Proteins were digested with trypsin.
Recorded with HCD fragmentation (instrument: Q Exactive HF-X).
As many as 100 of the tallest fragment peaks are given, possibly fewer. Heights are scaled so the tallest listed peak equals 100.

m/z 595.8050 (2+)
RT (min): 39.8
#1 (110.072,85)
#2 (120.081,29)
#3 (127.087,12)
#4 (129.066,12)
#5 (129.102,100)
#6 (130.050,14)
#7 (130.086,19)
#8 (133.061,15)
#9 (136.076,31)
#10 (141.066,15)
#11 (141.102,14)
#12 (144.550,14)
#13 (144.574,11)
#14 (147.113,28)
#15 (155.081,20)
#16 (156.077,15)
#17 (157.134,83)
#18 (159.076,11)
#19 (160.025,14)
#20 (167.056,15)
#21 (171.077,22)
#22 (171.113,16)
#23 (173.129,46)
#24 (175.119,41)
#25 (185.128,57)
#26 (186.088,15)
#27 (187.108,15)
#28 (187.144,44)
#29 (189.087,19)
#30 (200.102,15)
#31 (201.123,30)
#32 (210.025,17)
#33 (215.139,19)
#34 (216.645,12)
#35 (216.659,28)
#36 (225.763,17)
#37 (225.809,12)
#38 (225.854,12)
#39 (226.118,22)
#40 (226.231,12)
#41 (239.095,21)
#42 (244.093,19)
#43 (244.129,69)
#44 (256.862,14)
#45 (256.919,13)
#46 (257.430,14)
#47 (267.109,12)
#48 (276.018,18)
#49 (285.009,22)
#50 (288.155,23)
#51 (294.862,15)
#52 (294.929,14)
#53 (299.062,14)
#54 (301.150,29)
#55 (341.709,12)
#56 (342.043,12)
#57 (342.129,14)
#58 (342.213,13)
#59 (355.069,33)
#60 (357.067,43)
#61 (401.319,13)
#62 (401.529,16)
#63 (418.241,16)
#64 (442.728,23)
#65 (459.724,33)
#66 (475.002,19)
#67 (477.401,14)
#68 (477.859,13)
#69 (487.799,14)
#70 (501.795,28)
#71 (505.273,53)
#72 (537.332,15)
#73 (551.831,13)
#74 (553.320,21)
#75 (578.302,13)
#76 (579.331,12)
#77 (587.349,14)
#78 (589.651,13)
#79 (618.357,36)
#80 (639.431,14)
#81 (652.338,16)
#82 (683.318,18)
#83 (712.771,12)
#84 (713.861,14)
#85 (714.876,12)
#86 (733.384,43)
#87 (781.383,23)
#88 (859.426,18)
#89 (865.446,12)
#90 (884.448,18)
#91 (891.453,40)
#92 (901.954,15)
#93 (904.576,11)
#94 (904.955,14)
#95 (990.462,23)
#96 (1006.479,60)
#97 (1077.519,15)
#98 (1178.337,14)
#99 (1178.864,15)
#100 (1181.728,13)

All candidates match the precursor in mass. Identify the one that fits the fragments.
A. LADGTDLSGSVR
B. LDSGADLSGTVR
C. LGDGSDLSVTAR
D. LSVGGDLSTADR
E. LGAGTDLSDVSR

A. A count of matched b and y ions gives 9 for A, 2 for B, 3 for C, 3 for D and 3 for E.

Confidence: 0.99
Ions assigned:
157.134	a2
175.119	y1
185.128	b2
418.241	y4
505.273	y5
618.357	y6
733.384	y7
891.453	y9
1006.479	y10
1077.519	y11